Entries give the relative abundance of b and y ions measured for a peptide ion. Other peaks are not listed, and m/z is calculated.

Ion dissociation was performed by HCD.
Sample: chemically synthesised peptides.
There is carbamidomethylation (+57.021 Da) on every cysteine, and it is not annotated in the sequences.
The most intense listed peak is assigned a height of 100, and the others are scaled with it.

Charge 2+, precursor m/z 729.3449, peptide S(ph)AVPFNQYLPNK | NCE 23
560.793  100.0 <y9²⁺>
1120.579  91.0 <y9>
338.111  59.0 <b3>
358.208  22.0 <y3>
610.327  6.0 <y10²⁺>
471.293  4.0 <y4>
239.043  3.0 <b2>
876.457  3.0 <y7>
1100.481  3.0 <b9>
634.356  2.0 <y5>
762.414  2.0 <y6>
987.397  1.0 <b8>
1023.526  1.0 <y8>

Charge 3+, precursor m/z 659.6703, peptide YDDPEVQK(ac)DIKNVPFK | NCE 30
792.443  100.0 <y13²⁺>
391.234  62.0 <y3>
279.098  43.0 <b2>
394.124  33.0 <b3>
849.957  32.0 <y14²⁺>
679.396  27.0 <y11²⁺>
907.470  20.0 <y15²⁺>
743.917  19.0 <y12²⁺>
629.861  14.0 <y10²⁺>
147.113  10.0 <y1>
960.551  10.0 <y8>
1130.657  10.0 <y9>
604.345  9.0 <y5>
732.440  9.0 <y6>
1258.715  9.0 <y10>
294.181  7.0 <y2>
565.832  7.0 <y9²⁺>
490.302  6.0 <y4>
845.524  6.0 <y7>
423.266  5.0 <y7²⁺>
1357.784  3.0 <y11>
620.220  2.0 <b5>
491.177  1.0 <b4>
719.288  1.0 <b6>

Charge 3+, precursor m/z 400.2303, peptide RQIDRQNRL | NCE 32
513.278  100.0 <b4>
285.167  54.8 <b2>
343.706  47.6 <y5²⁺>
530.305  45.2 <y4>
456.244  40.5 <b7²⁺>
335.193  28.6 <b5²⁺>
521.791  28.6 <y8²⁺>
402.246  21.4 <y3>
398.251  16.7 <b3>
401.220  14.3 <y6²⁺>
669.379  14.3 <b5>
399.222  11.9 <b6²⁺>
457.762  11.9 <y7²⁺>
288.203  7.1 <y2>
132.102  4.8 <y1>
534.294  2.4 <b8²⁺>

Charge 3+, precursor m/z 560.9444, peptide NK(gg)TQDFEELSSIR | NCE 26
417.222  100.0 <y7²⁺>
462.267  69.0 <y4>
704.394  47.0 <y6>
575.351  40.0 <y5>
701.321  22.0 <b5>
833.436  21.0 <y7>
1106.475  19.0 <b8>
375.235  17.0 <y3>
357.188  16.0 <b2>
848.390  14.0 <b6>
977.432  12.0 <b7>
489.220  9.0 <b7²⁺>
586.294  7.0 <b4>
610.283  7.0 <b9²⁺>
175.119  6.0 <y1>
553.741  6.0 <b8²⁺>
783.892  6.0 <y12²⁺>
288.179  4.0 <y5²⁺>
351.164  3.0 <b5²⁺>
424.698  3.0 <b6²⁺>
458.236  3.0 <b3>
980.505  3.0 <y8>
1095.532  3.0 <y9>
231.637  2.0 <y4²⁺>

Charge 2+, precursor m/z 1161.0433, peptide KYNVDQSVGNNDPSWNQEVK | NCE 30
987.489  100.0 <y8>
1334.597  37.0 <b12>
620.304  31.0 <b5>
617.325  23.0 <y5>
1387.624  21.0 <y12>
934.463  19.0 <b8>
246.181  15.0 <y2>
505.277  15.0 <b4>
803.405  10.0 <y6>
835.394  7.0 <b7>
375.224  6.0 <y3>
748.362  6.0 <b6>
1486.692  6.0 <y13>
1573.724  6.0 <y14>
147.113  5.0 <y1>
1105.527  5.0 <b10>
1216.559  5.0 <y10>
292.166  4.0 <b2>
1102.516  4.0 <y9>
890.437  3.0 <y7>